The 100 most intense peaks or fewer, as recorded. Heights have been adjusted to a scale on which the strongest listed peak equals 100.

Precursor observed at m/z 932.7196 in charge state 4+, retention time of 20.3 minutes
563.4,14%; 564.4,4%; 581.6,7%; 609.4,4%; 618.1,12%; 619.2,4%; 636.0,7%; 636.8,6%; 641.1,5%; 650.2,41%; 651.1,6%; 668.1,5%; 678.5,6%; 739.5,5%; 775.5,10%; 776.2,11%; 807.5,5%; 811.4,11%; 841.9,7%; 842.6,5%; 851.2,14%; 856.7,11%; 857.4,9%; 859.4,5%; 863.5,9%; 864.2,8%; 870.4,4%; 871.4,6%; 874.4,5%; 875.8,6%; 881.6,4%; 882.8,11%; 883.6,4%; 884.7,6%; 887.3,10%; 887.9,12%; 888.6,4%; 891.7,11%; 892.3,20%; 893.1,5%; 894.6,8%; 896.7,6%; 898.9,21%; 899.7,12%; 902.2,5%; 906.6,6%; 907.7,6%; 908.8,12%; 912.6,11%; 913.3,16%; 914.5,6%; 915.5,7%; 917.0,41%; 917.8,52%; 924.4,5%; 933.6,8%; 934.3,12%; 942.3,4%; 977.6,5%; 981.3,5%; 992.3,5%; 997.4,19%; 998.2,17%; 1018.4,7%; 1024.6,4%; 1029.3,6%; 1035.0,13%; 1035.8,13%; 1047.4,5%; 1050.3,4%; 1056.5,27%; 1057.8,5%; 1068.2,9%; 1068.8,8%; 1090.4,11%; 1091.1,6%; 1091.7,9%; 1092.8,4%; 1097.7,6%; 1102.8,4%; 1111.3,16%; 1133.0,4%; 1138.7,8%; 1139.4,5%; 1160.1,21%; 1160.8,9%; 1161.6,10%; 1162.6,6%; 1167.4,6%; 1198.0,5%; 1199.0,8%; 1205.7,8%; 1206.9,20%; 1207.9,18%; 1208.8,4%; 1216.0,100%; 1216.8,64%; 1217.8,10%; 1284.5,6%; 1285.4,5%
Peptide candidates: {"HNM(ox)KVLPGMHHPIQMKPADSEKNNAVEDRKLF": "moderate", "HNMKVLPGM(ox)HHPIQMKPADSEKNNAVEDRKLF": "very low"}
Source protein: CUGBP Elav-like family member 1 (CELF1, Q92879); Residues: 80-111; Taxon: Homo sapiens; Neutral mass: 3726.849 Da
Peak assignments (best match): 563.4 y4+, 678.5 y5+, 807.5 y6+, 906.6 y7+, 977.6 y8+, 1091.7 y9+, 1205.7 y10+, 775.5 y13++, 917.0 y16++, 1216.0 y21++, 856.7 y22+++, 1035.0 y27+++, 1068.2 y28+++, 739.5 b6+, 1024.6 b9+, 1161.6 b10+, 650.2 b11++, 1090.4 b19++, 917.8 b24+++, 997.4 y26+++ or b17++, 564.4 y4+ isotope, 1092.8 y9+ isotope, 1162.6 b10+ isotope

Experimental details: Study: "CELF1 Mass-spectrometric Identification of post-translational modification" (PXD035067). The specimen is from Homo sapiens. Conditions of this sample: strain: MCF-10A; material: cells, GFP-CELF1 immunoprecipitate gel band; genotype: overexpression of GFP-tagged wild-type CELF1; extract: chymotrypsin digest. Peptides were produced with chymotrypsin as the protease. Acquired on Orbitrap Fusion Lumos with CID. Fragments were measured at unit resolution, so match them within 0.5 m/z.